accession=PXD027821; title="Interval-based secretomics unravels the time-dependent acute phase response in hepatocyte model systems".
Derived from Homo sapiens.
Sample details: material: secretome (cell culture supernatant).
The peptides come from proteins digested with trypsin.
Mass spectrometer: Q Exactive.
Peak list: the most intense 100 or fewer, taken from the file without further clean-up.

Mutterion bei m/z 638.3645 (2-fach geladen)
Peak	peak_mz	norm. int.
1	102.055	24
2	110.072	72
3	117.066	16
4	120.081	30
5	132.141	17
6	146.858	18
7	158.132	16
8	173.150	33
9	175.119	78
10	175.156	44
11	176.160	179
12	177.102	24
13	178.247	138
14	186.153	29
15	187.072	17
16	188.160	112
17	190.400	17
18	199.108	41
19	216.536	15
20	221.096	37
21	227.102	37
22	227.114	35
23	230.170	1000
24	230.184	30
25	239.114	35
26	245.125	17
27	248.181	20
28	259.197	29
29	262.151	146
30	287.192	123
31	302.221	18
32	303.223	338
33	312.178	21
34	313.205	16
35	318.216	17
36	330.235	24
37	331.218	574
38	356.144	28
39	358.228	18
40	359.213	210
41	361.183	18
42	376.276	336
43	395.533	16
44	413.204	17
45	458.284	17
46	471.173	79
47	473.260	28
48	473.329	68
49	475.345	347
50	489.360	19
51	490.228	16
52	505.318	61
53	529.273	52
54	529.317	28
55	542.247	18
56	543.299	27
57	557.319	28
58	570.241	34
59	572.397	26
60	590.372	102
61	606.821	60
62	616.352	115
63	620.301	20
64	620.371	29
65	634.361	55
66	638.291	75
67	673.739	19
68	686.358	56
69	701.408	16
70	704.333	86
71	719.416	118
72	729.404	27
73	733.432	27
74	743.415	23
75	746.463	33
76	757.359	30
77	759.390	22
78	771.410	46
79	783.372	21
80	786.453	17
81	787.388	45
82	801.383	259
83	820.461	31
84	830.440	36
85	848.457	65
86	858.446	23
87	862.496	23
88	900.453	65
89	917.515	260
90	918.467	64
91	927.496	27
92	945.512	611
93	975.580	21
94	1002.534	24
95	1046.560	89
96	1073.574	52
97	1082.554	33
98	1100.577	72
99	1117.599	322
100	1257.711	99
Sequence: (tmt)-TPEEDVK(tmt)
Chance of being right: 0.98
Precursor mass error: +1.6 ppm
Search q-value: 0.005
Source protein: Collagen alpha-1(XII) chain (COL12A1, Q99715)
Organism: Homo sapiens
What each peak is: 102.06 (E immonium), 230.17 (whole tag), 303.22 (a1), 331.22 (b1), 356.14 (int(PEE)), 376.28 (y1), 471.17 (int(PEED)), 473.26 (y6^2+), 475.35 (y2), 529.32 (a3), 557.32 (b3), 570.24 (int(PEEDV)), 590.37 (y3), 686.36 (b4), 701.41 (y4-H2O), 719.42 (y4), 783.37 (b5-H2O), 801.38 (b5), 830.44 (y5-H2O), 848.46 (y5), 900.45 (b6), 927.50 (y6-H2O), 945.51 (y6)